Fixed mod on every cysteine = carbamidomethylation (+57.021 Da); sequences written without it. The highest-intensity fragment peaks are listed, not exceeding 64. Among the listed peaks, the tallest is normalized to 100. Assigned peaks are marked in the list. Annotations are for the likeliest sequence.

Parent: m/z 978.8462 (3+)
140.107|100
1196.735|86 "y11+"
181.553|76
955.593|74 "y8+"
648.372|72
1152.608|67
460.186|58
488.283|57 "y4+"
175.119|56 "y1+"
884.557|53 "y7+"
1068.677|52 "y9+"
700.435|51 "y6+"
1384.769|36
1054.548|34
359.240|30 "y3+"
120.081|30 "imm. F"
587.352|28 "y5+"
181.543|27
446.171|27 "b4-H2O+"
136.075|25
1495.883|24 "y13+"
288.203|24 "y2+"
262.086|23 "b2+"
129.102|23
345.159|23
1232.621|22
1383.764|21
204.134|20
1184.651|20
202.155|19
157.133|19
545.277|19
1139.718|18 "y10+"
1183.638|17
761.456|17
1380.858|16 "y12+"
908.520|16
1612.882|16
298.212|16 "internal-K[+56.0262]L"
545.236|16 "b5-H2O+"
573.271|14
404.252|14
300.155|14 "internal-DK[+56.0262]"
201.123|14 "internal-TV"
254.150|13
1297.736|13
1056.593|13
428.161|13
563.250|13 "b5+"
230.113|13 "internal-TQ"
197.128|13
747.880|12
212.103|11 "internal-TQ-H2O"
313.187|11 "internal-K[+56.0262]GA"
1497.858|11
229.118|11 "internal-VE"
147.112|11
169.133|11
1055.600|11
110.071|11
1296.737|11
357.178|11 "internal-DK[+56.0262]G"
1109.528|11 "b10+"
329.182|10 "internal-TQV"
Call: TCTTVAFTQVNSEDK[+56.0262]GALAK[+56.0262]LVEAIR
Certainty: high
Modified residues: propionylation on K15 and propionylation on K20
Theoretical neutral mass: 2933.5168 Da
Precursor error: -0.0 ppm
Protein match: Large ribosomal subunit protein eL8 (RPL7A, P62424)
Location: 198-223
Species: Homo sapiens

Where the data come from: Species listed for the study: Escherichia coli and Homo sapiens. The sample: strain: A549; material: cells; treatment: 4% formaldehyde fixation; dose: 1 mM labeling reagent; time: 30 min labeling; medium: Ham's F-12K with 10% FBS. enzyme=trypsin. Setup: Orbitrap Eclipse, HCD.